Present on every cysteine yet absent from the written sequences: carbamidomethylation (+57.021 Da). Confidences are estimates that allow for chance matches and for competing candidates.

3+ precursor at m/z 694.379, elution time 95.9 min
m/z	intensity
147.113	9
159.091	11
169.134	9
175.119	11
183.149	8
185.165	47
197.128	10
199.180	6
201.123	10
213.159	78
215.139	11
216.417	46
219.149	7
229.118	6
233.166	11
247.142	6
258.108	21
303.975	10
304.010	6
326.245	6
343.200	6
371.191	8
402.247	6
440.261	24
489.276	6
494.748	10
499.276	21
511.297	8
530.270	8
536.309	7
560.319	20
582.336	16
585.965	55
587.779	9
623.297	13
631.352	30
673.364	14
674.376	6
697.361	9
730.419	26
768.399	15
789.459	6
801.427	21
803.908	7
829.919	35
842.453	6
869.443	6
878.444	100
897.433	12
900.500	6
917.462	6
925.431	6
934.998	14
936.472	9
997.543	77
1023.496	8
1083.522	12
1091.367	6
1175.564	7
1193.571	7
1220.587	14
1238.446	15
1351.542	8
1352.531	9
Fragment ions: 175.119 (y1+) | 440.261 (y4+) | 511.297 (y5+) | 582.336 (y6+) | 697.361 (y7+) | 768.399 (y8+) | 1083.522 (y10+) | 1220.587 (y11+) | 829.919 (y15++) | 878.444 (y16++) | 585.965 (y16+++) | 213.159 (b2+) | 326.245 (b3+) | 869.443 (y16-H2O++) | 185.165 (a2+) | 201.123 (EV-CO internal) | 229.118 (EV internal) | 536.309 (PPEVL internal) | 673.364 (PPEVLH internal) | 159.091 (imm W)
Possible peptides:
1. VLLPPEVLHWEADAAPAPR (almost certain, 99%)
Molecular formula: C97H149N25O26; Theoretical neutral mass: 2080.1106 Da; Cleavages seen: 11 of 18; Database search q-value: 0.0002; Organism: Bos taurus
Probable second peptide in the scan: GAEIVADTFRDFAVSTVPVTSTSHLR (4+, m/z 694.86): 258.108 (b3+) | 371.191 (b4+) | 997.543 (y9+) | 1175.564 (b11+)

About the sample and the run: The biological material was derived from Bos taurus. The sample: material: testes parenchyma. The digesting enzyme was trypsin. Fragment spectra were generated by HCD and measured on Q Exactive.